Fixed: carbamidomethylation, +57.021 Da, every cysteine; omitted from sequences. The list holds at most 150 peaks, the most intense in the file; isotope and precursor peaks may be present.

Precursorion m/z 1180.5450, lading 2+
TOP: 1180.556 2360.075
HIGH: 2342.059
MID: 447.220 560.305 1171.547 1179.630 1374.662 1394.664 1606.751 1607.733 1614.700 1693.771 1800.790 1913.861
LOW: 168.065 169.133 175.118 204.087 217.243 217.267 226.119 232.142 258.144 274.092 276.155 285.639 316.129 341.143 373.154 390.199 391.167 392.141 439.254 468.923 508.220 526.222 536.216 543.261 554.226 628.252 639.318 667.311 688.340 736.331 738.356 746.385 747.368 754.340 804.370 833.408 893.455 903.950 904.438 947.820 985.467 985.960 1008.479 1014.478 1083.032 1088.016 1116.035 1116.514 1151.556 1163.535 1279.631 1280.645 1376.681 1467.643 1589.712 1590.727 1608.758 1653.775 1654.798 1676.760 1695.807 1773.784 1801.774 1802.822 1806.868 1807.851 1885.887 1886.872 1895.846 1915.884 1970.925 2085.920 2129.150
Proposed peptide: EGFGYLSPDDRTEFWLGNEK (confidence 99%)
Molecular formula: C107H150N26O35
Calculated monoisotopic mass: 2359.0757 Da
Precursor error: -0.1 ppm
Backbone bonds with an ion: 13 of 19
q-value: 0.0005
Protein match: Fgg protein (fgg, Q7ZVG7)
Protein's organism: Danio rerio
Neutral mass: 2359.075 Da
Order not shown by the fragments: G2-G4, P8-D9, R11-E13, E19-K20
Explained peaks: 258.144 = y2-18; 276.155 = y2; 316.129 = b3-18; 373.154 = b4-18; 390.199 = y3; 391.167 = b4; 447.220 = y4; 536.216 = b5-18; 554.226 = b5; 560.305 = y5; 639.318 = a6; 667.311 = b6; 736.331 = b7-18; 746.385 = y6; 754.340 = b7; 893.455 = y7; 903.950 = y15(2+); 985.467 = y16(2+); 985.960 = y16(2+) isotope; 1116.035 = y19(2+); 1171.547 = precursor-18(2+); 1279.631 = y10; 1280.645 = y10 isotope; 1376.681 = y11-18; 1394.664 = y11; 1467.643 = b13; 1589.712 = y13-17; 1590.727 = y13-17 isotope; 1606.751 = y13; 1614.700 = b14; 1676.760 = y14-17; 1693.771 = y14; 1800.790 = b15; 1806.868 = y15; 1885.887 = a16; 1895.846 = b16-18; 1913.861 = b16; 2360.075 = precursor

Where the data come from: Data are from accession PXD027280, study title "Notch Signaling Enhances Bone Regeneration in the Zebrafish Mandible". The specimen is from Danio rerio. Protein digestion was performed with trypsin. Tandem mass spectra were obtained on Q Exactive HF. The software merged each recognised isotope cluster into one peak at charge 1.